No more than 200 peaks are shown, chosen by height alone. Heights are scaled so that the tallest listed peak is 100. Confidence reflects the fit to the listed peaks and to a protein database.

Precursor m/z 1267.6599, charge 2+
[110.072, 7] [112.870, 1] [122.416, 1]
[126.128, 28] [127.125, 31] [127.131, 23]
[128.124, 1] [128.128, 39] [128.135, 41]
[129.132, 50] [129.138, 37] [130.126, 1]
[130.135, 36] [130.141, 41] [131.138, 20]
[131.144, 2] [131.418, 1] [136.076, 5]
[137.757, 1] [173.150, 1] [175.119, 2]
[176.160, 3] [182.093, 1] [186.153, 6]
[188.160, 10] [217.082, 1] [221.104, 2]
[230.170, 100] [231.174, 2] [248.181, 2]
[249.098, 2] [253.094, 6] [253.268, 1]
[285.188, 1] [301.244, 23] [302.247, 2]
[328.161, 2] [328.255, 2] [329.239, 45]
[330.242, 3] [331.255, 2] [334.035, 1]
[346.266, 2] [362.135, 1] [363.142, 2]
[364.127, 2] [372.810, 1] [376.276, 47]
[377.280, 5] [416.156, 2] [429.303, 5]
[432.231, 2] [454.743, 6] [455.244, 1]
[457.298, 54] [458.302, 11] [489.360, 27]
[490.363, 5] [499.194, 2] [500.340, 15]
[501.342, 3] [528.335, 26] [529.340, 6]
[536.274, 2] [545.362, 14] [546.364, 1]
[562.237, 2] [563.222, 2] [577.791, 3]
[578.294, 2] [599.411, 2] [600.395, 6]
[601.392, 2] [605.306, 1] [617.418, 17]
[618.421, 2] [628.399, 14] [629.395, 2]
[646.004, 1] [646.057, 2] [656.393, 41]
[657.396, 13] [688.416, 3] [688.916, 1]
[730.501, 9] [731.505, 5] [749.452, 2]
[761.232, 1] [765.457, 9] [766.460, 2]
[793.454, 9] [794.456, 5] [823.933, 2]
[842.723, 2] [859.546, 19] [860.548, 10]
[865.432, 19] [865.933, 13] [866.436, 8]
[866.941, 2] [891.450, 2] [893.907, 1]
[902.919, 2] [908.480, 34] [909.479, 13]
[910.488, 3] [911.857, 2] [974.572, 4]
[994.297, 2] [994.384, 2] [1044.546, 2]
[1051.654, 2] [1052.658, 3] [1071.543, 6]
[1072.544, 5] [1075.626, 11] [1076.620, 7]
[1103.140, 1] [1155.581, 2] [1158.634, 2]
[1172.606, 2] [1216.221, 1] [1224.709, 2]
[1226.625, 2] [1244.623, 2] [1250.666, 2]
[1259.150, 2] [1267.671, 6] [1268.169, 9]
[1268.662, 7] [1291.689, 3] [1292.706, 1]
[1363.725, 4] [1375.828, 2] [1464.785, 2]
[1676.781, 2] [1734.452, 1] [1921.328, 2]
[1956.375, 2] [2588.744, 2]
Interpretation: (+229.16)-VQAQHDYTATDTDELQLK(+229.16)
Certainty: 0.99
Formula: C104[13C]8H178N26[15N]2O38; Theoretical neutral mass: 2533.3066 Da; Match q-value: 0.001; Protein match: Myc box-dependent-interacting protein 1 (Bin1, O08539); Organism: Mus musculus; Observed mass: 2533.305 Da
Peak annotations: 230.17 whole tag | 457.30 b2 | 129.13 reporter ion | 376.28 y1 | 329.24 b1 | 130.14 reporter ion | 128.14 reporter ion | 656.39 b4 | 128.13 reporter ion | 129.14 reporter ion | 130.14 reporter ion | 908.48 b6 | 127.13 reporter ion | 126.13 reporter ion | 489.36 y2 | 528.34 b3 | 127.13 reporter ion | 301.24 a1 | 131.14 reporter ion | 859.55 y5 | 617.42 y3 | 500.34 a3 | 628.40 a4 | 657.40 b4 isotope | 909.48 b6 isotope | 1075.63 y7 | 458.30 b2 isotope | 860.55 y5 isotope | 730.50 y4 | 793.45 b5 | 765.46 a5 | 110.07 imm H | 1076.62 y7 isotope | 529.34 b3 isotope | 1071.54 b7 | 253.09 HD internal | 600.40 y3-NH3 | 490.36 y2 isotope | 377.28 y1 isotope | 731.51 y4 isotope | 136.08 imm Y | 1072.54 b7 isotope | 429.30 a2 | 794.46 b5 isotope | 974.57 y6 | 330.24 b1 isotope | 910.49 b6 2nd isotope | 1291.69 y9 | 501.34 a3 isotope | 618.42 y3 isotope | 131.14 reporter ion | 599.41 y3-H2O | 1259.15 prec-NH3++ | 231.17 whole tag isotope | 416.16 HDY internal | 902.92 b14++ | 766.46 a5 isotope | 302.25 a1 isotope | 891.45 b6-NH3 | 328.16 QAQ internal | 128.12 reporter ion | 893.91 b14-H2O++ | 217.08 TD internal

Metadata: Sample species: Mus musculus. Experimental condition: strain: C57BL/6 background; material: tibialis anterior muscle; health: mixed: healthy and Duchenne muscular dystrophy models; multiplexed genotypes: wild type, mdx, mdx52 (3 mice each); fraction: IEF fraction 32. Proteins were subjected to digestion with trypsin. The measurements used Q Exactive as the mass spectrometer and HCD for fragmentation.